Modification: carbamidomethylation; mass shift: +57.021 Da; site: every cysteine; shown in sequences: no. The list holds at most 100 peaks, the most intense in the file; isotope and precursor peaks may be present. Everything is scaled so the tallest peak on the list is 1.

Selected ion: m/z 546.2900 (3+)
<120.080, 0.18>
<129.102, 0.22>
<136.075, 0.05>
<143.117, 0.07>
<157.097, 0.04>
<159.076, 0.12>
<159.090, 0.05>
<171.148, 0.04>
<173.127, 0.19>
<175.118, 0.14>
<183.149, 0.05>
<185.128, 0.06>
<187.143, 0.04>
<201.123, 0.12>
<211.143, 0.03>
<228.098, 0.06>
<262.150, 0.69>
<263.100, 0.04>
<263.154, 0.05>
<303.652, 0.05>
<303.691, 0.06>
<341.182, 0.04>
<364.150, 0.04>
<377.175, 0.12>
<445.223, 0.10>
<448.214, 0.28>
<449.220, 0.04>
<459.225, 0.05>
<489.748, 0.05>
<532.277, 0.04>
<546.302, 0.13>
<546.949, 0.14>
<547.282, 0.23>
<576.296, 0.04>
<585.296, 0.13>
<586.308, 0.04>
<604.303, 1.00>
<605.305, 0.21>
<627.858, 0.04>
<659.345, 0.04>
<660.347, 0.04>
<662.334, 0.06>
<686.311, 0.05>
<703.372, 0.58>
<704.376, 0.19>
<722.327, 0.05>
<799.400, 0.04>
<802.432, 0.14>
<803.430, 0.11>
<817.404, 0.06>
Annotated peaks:
- 175.12: y1 +R
- 262.15: y2 +S
- 377.18: y3 +D
- 448.21: y4 +A
- 604.30: y6 +GV
- 703.37: y7 +V
- 802.43: y8 +V
- 159.08: b2 +AS
- 722.33: b7
- 228.10: b3-H2O
- 341.18: b4-H2O
- 817.40: b8-H2O
- 129.10: int. VG-CO
- 157.10: int. VG
- 173.13: int. SI-CO
- 201.12: int. SI
- 263.10: int. FD
- 364.15: int. FDT
- 120.08: immonium F
- 263.15: y2 iso1
- 449.22: y4 iso1
- 605.31: y6 iso1
- 704.38: y7 iso1
- 803.43: y8 iso1
Putative IDs:
* ASSIFDTLVVGVADSR - 99%
Chemical formula: C71H117N19O25; Intensity explained: 73%; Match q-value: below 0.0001; Observed mass: 1635.848 Da

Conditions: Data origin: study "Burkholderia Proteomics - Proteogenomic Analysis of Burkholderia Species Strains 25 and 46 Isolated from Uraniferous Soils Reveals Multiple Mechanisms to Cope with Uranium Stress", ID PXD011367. Species sampled: Burkholderia sp. H5.7(2011). Sample conditions: strain: SRS-46; genome: SAMN08567954; material: cells; treatment: uranyl nitrate; dose: 1000 µM uranium; time: 1 day; medium: 4 M medium with 0.04% yeast extract. Proteins were digested with trypsin. Instrument = Q Exactive.